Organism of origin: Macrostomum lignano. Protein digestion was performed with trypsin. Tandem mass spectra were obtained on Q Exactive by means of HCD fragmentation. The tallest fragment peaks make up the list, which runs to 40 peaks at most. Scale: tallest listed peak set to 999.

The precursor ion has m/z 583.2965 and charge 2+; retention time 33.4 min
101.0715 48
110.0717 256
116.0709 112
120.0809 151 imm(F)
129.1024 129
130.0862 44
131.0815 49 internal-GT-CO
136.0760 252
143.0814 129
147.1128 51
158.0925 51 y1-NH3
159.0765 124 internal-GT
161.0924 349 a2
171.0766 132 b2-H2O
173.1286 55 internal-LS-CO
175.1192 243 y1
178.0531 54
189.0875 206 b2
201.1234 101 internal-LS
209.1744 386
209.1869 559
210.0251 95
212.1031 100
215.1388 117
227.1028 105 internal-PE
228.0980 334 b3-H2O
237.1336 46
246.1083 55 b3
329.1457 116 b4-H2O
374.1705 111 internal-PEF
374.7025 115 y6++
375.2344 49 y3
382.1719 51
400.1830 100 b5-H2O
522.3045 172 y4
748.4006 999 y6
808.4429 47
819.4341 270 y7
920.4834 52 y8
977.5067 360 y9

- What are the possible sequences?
  TSGTAPEFLSR (99%)

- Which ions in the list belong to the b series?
  b2 and b3.